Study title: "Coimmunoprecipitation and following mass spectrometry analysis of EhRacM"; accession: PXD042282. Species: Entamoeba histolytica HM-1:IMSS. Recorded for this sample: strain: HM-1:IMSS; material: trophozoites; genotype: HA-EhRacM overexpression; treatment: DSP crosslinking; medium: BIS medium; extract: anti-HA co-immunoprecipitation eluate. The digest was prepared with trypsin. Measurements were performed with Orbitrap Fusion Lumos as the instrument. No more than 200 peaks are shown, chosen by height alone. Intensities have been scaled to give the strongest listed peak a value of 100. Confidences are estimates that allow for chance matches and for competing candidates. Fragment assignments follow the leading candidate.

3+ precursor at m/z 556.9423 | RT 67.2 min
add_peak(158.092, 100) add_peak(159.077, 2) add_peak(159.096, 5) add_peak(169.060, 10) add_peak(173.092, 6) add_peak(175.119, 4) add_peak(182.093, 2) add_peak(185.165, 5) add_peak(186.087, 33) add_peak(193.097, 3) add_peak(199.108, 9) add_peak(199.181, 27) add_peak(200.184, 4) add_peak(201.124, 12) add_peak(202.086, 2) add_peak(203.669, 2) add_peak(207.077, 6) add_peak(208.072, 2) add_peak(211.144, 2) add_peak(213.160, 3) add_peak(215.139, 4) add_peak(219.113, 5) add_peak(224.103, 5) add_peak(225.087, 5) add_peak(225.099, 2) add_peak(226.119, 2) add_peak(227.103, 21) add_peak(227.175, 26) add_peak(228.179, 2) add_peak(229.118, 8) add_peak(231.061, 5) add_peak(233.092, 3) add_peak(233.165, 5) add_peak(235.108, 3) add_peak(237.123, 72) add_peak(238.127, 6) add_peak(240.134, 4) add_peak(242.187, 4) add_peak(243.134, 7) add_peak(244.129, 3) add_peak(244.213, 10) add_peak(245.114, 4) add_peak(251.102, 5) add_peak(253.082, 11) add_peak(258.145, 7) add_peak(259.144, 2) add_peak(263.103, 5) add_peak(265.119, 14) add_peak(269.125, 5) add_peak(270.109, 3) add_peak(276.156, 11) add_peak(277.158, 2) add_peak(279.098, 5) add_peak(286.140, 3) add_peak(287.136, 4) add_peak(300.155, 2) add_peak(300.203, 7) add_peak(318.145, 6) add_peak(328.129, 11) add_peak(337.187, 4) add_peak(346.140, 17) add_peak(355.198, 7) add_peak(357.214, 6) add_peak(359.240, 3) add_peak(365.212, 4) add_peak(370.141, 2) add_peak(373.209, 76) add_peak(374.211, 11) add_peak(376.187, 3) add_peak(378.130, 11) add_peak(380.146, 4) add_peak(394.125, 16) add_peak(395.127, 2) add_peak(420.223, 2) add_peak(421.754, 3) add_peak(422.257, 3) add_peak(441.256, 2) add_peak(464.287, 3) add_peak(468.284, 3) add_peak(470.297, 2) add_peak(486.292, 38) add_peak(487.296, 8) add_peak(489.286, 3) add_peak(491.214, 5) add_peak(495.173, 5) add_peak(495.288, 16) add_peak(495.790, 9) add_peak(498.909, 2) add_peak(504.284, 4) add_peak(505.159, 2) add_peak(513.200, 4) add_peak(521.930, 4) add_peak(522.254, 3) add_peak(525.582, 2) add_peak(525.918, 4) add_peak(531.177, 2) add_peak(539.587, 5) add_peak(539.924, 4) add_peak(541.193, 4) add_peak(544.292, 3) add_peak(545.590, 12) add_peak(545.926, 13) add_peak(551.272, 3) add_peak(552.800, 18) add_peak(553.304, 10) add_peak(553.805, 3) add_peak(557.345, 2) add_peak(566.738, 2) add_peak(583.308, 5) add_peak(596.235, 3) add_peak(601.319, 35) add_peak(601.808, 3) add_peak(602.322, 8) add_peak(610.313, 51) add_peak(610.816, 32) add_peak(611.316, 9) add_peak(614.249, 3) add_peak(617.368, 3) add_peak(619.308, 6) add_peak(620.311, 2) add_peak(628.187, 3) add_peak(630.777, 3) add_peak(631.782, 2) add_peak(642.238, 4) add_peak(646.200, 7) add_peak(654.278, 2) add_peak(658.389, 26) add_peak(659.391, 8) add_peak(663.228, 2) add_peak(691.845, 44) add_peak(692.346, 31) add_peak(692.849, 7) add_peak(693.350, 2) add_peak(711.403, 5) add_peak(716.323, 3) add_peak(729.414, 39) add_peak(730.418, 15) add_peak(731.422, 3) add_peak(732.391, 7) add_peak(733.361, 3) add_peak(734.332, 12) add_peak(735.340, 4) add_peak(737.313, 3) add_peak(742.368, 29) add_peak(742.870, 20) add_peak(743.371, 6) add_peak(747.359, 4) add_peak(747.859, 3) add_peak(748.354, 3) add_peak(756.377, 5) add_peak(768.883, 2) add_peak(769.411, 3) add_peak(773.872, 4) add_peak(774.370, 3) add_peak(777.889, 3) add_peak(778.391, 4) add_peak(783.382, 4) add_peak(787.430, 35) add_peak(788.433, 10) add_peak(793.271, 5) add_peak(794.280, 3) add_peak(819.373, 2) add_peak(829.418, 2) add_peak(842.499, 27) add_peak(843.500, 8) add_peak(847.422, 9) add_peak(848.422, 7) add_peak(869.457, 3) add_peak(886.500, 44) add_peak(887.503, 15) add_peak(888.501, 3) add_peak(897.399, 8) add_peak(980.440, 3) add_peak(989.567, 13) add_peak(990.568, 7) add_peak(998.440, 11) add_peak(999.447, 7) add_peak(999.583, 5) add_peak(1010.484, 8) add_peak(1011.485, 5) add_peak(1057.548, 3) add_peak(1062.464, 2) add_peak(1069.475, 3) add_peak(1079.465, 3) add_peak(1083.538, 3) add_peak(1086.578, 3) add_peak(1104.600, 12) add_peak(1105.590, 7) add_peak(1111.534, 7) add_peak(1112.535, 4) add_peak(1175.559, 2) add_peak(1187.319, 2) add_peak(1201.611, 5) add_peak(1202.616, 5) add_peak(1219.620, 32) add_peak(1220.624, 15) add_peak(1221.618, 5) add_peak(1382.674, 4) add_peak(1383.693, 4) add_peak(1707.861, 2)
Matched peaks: y2 = 276.156; y3 = 373.209; y4 = 486.292; y5 = 601.319; y6 = 729.414; y6^2+ = 365.212; y7 = 842.499; y7^2+ = 421.754; y8 = 989.567; y8^2+ = 495.288; y9 = 1104.600; y9^2+ = 552.800; y10 = 1219.620; y10^2+ = 610.313; y11 = 1382.674; y11^2+ = 691.845; y12^2+ = 742.368; y13^2+ = 777.889; b2 = 186.087; b3 = 287.136; y2-H2O = 258.145; y3-H2O = 355.198; y4-H2O = 468.284; y5-H2O = 583.308; y6-H2O = 711.403; y9-H2O = 1086.578; y9-NH3^2+ = 544.292; y10-H2O = 1201.611; y12-H2O^2+ = 733.361; y13-H2O^2+ = 768.883; b2-NH3 = 169.060; b3-H2O = 269.125; b3-NH3 = 270.109; b6-NH3 = 663.228; a2 = 158.092; prec-NH3^3+ = 551.272; internal-AT = 173.092; internal-PE-CO = 199.108; internal-DL-CO = 201.124; internal-LP = 211.144; internal-PE = 227.103; internal-DL = 229.118; internal-DD = 231.061; internal-DF-CO = 235.108; internal-TY-CO = 237.123; internal-LK = 242.187; internal-KD = 244.129; internal-YD-CO = 251.102; internal-DF = 263.103; internal-TY = 265.119; internal-YD = 279.098; internal-LKD = 357.214; internal-DFL = 376.187; internal-DDF = 378.130; internal-TYD = 380.146; internal-YDD = 394.125; internal-LKDL = 470.297; internal-DDFL = 491.214; internal-TYDD = 495.173; internal-DFLK = 504.284; internal-YDDF = 541.193; a2 M+1 = 159.096; internal-TY-CO M+1 = 238.127; y2 M+1 = 277.158; y3 M+1 = 374.211; internal-YDD M+1 = 395.127; y7^2+ M+1 = 422.257; y4 M+1 = 487.296; y8^2+ M+1 = 495.790; y9^2+ M+1 = 553.304; y9^2+ M+2 = 553.805; y5 M+1 = 602.322; y10^2+ M+1 = 610.816; y10^2+ M+2 = 611.316; y11^2+ M+1 = 692.346; y11^2+ M+2 = 692.849; y11^2+ M+3 = 693.350; y6 M+1 = 730.418; y6 M+2 = 731.422; y12^2+ M+1 = 742.870; y12^2+ M+2 = 743.371; y13^2+ M+1 = 778.391; y7 M+1 = 843.500; y8 M+1 = 990.568; y10-H2O M+1 = 1202.616; y10 M+1 = 1220.624; y10 M+2 = 1221.618
Leading candidate: NATYDDFLKDLPEK [99%]
Modifications: none
Mass error: +0.5 ppm
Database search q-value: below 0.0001
Protein: Actophorin (ACTO, C4LVG4)
Protein's organism: Entamoeba histolytica
Measured neutral mass: 1667.805 Da
Order not fixed by the main ion series: E13-K14
Further peaks fit a co-eluting peptide: LLVEGIELAR, charge 2, m/z 556.84; its peaks: y1 = 175.119; b2 = 227.175; y3 = 359.240; y6 = 658.389; y7 = 787.430; y8 = 886.500; y9 = 999.583